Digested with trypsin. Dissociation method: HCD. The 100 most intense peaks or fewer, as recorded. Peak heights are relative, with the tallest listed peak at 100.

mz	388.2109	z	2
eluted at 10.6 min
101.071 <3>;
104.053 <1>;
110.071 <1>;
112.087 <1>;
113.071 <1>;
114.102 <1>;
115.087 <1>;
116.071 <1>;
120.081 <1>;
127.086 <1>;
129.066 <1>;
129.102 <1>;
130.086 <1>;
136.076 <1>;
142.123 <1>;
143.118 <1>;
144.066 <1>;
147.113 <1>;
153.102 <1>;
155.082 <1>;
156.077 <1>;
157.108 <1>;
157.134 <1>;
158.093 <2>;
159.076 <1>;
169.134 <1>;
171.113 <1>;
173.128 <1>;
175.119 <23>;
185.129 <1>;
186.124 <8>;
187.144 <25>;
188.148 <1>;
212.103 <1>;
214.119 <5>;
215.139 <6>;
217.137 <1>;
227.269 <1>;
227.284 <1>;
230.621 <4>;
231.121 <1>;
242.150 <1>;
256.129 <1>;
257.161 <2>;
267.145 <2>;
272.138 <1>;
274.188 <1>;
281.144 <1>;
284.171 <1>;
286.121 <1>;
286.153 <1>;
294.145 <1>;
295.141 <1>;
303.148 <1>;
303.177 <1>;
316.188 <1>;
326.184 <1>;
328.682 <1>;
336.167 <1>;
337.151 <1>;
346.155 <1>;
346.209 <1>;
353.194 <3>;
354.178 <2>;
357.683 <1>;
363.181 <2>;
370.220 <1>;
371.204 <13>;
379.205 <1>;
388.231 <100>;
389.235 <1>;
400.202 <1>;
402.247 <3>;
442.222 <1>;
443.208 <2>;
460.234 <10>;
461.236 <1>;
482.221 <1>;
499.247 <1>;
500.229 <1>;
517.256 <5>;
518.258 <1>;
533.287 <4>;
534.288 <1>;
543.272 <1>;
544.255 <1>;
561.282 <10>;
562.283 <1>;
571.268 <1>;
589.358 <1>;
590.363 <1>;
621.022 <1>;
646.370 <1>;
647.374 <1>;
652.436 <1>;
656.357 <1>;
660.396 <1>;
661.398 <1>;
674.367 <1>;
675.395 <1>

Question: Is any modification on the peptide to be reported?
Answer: No.

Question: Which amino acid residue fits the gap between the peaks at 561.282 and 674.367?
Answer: gap=113.085; residue=leucine or isoleucine (L/I); residue mass=113.084

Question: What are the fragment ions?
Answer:
175.119  y1
363.181  y3
460.234  y4
230.621  y4++
561.282  y5
281.144  y5++
674.367  y6
215.139  b2
316.188  b3
157.108  y1-H2O
158.093  y1-NH3
346.155  y3-NH3
442.222  y4-H2O
443.208  y4-NH3
543.272  y5-H2O
544.255  y5-NH3
272.138  y5-H2O++
656.357  y6-H2O
328.682  y6-H2O++
187.144  a2
379.205  prec-H2O++
127.086  int PG-CO
155.082  int PG
256.129  int TPG
286.121  int PGM
104.053  Imm-M
112.087  Imm-R-NH3
188.148  a2 M+1
231.121  y4++ M+1
461.236  y4 M+1
562.283  y5 M+1

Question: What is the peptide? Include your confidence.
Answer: TITPGMR
Match confidence: 98%

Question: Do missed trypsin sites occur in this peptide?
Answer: None were missed.